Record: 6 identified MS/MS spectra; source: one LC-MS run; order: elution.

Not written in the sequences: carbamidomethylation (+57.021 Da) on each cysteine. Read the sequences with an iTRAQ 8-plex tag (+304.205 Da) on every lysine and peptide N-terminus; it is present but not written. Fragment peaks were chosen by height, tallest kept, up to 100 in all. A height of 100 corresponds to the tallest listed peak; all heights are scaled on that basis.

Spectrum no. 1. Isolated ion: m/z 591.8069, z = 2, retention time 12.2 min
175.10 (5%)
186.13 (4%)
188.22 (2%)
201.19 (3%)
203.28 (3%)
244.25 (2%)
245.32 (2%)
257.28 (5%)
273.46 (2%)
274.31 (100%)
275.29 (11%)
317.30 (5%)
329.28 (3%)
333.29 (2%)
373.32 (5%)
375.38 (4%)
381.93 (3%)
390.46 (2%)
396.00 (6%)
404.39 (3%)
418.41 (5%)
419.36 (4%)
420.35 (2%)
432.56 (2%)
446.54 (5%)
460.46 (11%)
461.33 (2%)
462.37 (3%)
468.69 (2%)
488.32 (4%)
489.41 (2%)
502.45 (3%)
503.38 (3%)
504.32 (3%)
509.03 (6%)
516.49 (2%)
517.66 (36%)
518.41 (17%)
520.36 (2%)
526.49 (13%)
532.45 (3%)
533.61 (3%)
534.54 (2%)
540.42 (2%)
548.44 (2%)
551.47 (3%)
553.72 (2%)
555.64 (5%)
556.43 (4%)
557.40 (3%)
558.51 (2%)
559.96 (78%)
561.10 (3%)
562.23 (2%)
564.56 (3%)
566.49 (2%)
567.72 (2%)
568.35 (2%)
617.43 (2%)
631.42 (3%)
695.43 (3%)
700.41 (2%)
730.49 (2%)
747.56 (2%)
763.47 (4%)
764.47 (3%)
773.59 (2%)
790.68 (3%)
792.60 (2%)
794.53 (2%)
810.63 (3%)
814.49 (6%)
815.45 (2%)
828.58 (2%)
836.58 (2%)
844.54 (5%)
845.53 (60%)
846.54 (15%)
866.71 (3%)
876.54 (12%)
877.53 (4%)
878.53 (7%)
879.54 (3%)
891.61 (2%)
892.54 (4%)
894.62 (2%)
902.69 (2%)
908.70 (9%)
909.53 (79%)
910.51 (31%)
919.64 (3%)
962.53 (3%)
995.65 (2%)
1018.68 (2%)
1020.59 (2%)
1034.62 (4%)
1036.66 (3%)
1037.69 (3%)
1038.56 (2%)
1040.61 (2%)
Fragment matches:
175.10	y1
257.28	y2-NH3
274.31	y2
488.32	y4
548.44	b2-H2O
617.43	y5
695.43	b3
794.53	b4
892.54	b5-NH3
909.53	b5
910.51	b5 iso1
Peptide candidates:
#1 NM(ox)EVDVR, 95%
Formula: C41[13C]7H83N14[15N]O17S | Precursor mass error: -2.1 ppm | Cleavages seen: 5 of 6 | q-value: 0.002 | From protein: Sphingosine-1-phosphate lyase 1 (Sgpl1, Q8CHN6) | Position in protein: 264-270

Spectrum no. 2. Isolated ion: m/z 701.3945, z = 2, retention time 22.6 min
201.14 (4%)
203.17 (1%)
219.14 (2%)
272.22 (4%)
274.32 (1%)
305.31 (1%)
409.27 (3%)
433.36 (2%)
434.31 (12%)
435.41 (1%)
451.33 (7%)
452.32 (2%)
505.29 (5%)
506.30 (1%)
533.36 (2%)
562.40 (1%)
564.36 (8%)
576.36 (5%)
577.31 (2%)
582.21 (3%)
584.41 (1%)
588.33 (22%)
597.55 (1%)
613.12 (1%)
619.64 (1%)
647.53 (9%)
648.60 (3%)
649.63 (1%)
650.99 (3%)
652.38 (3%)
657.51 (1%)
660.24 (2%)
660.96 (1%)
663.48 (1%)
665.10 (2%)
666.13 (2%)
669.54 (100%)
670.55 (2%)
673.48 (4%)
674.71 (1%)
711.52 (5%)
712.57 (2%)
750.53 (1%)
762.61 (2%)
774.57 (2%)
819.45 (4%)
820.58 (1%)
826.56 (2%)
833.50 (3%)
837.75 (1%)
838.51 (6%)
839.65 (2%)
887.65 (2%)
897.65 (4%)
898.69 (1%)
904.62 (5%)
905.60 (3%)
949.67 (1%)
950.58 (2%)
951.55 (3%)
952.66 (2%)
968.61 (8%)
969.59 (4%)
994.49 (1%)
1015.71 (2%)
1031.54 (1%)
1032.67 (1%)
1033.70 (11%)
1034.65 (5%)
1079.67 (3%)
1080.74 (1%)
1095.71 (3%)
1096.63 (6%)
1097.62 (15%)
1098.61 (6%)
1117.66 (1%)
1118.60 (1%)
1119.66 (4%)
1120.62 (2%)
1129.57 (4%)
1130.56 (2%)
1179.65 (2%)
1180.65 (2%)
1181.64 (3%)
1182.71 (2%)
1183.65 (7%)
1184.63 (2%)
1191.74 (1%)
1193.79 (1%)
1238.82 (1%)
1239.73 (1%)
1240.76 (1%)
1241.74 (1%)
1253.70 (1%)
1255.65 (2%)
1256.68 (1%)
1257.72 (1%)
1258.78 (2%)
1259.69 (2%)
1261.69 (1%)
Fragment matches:
434.31	b1
435.41	b1 iso1
451.33	y1
452.32	y1 iso1
505.29	b2
506.30	b2 iso1
564.36	y2
576.36	b3
577.31	b3 iso1
673.48	b4-H2O
711.52	y3
712.57	y3 iso1
826.56	y4
838.51	b5
839.65	b5 iso1
897.65	y5
898.69	y5 iso1
968.61	y6
969.59	y6 iso1
Peptide candidates:
#1 EAADM(ox)LK, 90%
Formula: C46[13C]14H104N14[15N]2O19S | Precursor mass error: -3.6 ppm | Cleavages seen: 6 of 6 | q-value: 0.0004 | From protein: Dynamin-1-like protein (Dnm1l, O35303) | Position in protein: 731-737

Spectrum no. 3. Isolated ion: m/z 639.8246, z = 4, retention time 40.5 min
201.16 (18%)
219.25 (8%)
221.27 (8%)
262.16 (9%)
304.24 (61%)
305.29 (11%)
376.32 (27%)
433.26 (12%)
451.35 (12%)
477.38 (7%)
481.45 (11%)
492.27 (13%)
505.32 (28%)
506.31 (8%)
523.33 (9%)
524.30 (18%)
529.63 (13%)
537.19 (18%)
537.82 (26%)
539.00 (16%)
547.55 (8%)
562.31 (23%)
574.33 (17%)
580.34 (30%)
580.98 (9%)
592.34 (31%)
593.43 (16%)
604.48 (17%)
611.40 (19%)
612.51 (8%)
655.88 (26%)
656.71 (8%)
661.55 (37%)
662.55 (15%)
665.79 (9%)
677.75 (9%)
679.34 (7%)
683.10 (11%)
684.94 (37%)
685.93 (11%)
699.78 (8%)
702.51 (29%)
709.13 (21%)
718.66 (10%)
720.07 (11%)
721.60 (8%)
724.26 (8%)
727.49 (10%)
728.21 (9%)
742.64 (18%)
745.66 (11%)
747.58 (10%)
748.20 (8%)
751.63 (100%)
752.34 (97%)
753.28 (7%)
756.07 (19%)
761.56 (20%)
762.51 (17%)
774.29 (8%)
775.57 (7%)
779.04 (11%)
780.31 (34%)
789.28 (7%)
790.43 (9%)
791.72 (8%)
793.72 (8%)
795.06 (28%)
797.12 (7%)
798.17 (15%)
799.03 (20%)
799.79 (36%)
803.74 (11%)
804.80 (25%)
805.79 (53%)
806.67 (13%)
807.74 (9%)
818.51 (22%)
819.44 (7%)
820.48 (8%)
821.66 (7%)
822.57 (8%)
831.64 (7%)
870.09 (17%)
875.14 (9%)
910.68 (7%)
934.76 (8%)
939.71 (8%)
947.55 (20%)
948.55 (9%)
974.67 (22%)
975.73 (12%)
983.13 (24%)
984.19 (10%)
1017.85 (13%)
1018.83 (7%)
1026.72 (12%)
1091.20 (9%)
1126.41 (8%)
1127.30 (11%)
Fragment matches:
304.24	y2
376.32	b1
433.26	y3
477.38	a2
505.32	b2
506.31	b2 iso1
562.31	y4
574.33	b3-H2O
592.34	b3
593.43	b3 iso1
684.94	y14+++
756.07	y9++
805.79	y10++
818.51	b5
819.44	b5 iso1
870.09	y11++
934.76	y12++
947.55	b6
948.55	b6 iso1
983.13	y13++
1026.72	y14++
1091.20	y15++
1127.30	b14++
Peptide candidates:
#1 AESPEEVACRKEEEER, 99%
Formula: C91[13C]14H174N30[15N]2O39S | Precursor mass error: -2.1 ppm | Cleavages seen: 10 of 15 | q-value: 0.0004

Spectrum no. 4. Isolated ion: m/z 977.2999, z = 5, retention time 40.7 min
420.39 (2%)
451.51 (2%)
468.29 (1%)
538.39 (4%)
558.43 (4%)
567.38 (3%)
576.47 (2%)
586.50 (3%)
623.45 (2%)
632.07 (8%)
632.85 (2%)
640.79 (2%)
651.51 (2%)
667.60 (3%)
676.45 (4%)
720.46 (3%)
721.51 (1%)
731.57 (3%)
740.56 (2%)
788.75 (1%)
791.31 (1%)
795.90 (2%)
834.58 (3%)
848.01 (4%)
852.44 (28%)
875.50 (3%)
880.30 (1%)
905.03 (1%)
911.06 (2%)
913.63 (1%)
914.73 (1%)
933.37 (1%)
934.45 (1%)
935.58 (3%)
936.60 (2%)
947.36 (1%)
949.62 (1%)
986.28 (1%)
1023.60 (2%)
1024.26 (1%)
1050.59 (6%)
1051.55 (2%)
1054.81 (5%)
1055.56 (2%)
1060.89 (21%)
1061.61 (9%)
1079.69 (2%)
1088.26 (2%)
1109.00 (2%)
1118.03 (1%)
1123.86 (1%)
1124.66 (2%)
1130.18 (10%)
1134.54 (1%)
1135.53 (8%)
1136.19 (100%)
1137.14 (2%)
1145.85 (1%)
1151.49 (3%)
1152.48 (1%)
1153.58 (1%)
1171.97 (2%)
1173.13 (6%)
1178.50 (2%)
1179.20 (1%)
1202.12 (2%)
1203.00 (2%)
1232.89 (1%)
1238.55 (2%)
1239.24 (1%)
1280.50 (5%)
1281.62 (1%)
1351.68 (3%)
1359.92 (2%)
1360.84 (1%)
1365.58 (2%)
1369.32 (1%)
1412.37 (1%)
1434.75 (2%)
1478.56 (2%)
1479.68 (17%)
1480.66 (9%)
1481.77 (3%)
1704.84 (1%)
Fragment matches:
451.51	y1
538.39	y2
586.50	y8++
720.46	b5
721.51	b5 iso1
834.58	b6
935.58	b7
936.60	b7 iso1
1050.59	b8
1051.55	b8 iso1
1135.53	y26+++
1151.49	b9
1152.48	b9 iso1
1280.50	b10
1281.62	b10 iso1
1351.68	b11
1479.68	b12
1480.66	b12 iso1
Peptide candidates:
#1 DGGGENTDTEAQPQPQPQPPSSNKRPSNSTPPPTQLSK, 90%
Formula: C185[13C]21H333N60[15N]3O73 | Precursor mass error: -5.4 ppm | Cleavages seen: 11 of 37 | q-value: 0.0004

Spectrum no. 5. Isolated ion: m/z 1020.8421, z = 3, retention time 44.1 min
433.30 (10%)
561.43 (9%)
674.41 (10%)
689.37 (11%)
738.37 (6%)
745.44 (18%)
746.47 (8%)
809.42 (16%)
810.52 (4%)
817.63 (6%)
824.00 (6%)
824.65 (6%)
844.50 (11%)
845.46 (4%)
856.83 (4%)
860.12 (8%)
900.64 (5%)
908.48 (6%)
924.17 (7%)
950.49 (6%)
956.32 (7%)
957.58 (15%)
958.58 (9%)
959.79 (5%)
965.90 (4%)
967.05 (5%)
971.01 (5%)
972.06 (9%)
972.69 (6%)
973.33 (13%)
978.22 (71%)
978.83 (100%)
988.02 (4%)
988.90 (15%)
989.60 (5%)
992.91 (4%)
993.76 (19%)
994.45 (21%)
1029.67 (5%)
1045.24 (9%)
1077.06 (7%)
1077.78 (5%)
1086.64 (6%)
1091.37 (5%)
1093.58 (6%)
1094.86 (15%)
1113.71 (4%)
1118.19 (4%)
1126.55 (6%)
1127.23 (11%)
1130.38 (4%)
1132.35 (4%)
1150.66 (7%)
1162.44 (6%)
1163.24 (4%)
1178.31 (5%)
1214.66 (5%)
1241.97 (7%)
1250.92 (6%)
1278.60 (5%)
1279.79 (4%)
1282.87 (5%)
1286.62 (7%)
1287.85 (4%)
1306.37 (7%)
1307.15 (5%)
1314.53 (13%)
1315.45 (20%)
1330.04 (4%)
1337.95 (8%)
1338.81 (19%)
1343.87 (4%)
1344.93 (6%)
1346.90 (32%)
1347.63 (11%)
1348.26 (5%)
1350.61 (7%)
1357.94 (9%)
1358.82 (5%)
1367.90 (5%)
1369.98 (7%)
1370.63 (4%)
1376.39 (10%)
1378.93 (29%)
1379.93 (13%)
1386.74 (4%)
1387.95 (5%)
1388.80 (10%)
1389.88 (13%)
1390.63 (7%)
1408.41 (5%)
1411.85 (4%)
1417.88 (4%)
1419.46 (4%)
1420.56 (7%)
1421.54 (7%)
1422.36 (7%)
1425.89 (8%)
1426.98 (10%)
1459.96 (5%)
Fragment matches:
433.30	b1
561.43	b2
689.37	b3
738.37	y6
809.42	y7
810.52	y7 iso1
908.48	y8
1093.58	b6
1150.66	y10
1278.60	y11
1279.79	y11 iso1
1314.53	y19++
1350.61	b8
Peptide candidates:
#1 QQQQM(ox)EQEKQELVASM(ox)EEAR, 90%
Formula: C111[13C]14H210N36[15N]2O46S2 | Precursor mass error: -2.2 ppm | Cleavages seen: 10 of 19 | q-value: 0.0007

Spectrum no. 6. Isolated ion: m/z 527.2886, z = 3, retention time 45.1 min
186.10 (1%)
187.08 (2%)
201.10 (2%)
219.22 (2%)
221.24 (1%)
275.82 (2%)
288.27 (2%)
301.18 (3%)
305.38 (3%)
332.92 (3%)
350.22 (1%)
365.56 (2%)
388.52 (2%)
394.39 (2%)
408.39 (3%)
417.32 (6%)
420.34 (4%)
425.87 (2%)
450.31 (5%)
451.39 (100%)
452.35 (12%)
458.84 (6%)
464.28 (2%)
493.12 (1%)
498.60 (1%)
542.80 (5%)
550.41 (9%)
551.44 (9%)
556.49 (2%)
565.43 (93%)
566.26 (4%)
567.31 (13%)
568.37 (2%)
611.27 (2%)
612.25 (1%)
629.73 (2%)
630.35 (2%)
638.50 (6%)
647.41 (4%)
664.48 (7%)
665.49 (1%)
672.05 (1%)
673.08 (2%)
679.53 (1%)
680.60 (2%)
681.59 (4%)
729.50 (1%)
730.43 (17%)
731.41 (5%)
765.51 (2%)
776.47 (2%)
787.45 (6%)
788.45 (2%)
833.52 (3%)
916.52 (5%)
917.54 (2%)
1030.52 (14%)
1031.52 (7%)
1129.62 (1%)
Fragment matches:
332.92	y3++
394.39	b4++
420.34	b1
451.39	y1
452.35	y1 iso1
458.84	b5++
550.41	y2
565.43	b7++
567.31	b2
568.37	b2 iso1
647.41	y3-NH3
664.48	y3
665.49	y3 iso1
730.43	b3
731.41	b3 iso1
787.45	b4
788.45	b4 iso1
833.52	y5-NH3
916.52	b5
917.54	b5 iso1
1030.52	b6
1031.52	b6 iso1
1129.62	b7
Peptide candidates:
#1 DFYGENVK, 99%
Formula: C58[13C]14H110N16[15N]2O21 | Precursor mass error: -4.0 ppm | Cleavages seen: 7 of 7 | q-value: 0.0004 | From protein: Aldehyde dehydrogenase family 3 member A2 (Aldh3a2, P30839) | Position in protein: 267-274

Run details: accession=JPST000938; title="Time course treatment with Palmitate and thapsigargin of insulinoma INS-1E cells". The sample analysed here came from Rattus rattus. The sample: material: INS-1E insulinoma cells; strain: INS-1E. Protease for the digest: trypsin. The instrument was LTQ Orbitrap Velos, and the fragmentation method was CID. Fragments were measured at unit resolution, so match them within 0.5 m/z.